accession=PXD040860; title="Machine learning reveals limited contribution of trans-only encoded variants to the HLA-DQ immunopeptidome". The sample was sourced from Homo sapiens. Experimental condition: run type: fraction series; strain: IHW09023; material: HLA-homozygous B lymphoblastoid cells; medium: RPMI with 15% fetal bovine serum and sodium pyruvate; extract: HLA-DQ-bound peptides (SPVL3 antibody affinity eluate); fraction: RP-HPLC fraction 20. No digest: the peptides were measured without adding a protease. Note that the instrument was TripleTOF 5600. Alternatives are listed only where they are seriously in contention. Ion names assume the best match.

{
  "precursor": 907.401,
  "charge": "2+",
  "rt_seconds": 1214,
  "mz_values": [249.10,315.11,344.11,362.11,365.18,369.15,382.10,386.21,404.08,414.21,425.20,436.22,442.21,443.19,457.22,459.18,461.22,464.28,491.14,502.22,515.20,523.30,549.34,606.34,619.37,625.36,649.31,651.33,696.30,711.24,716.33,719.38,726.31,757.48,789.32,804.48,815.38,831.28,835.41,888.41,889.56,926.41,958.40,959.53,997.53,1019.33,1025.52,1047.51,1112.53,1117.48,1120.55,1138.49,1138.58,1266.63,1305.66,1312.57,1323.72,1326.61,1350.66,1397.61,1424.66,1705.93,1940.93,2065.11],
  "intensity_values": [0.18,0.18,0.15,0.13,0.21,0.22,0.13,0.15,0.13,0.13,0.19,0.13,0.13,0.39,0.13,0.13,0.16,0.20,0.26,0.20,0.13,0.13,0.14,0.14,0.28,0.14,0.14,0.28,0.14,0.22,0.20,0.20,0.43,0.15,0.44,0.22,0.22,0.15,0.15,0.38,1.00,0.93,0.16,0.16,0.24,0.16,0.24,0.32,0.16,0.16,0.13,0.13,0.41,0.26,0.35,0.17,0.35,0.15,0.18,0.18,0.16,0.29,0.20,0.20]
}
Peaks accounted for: y(4) at 502.22, y(6) at 726.31, y(8) at 926.41, y(10) at 1138.58, y(11) at 1266.63, b(4) at 491.14, b(7) at 789.32, b(12) at 1312.57, y(10)-18 at 1120.55, y(12)-18 at 1305.66
ID: DDMEGQLVSIHSPEEQ
Chance of being right: 90%
PTMs: none
Matched intensity: 25%
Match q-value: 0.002
From protein: Low affinity immunoglobulin epsilon Fc receptor (FCER2, P06734)
Observed mass: 1812.787 Da
Order not shown by the fragments: D1-E4, S9-I10, H11-S12, P13-Q16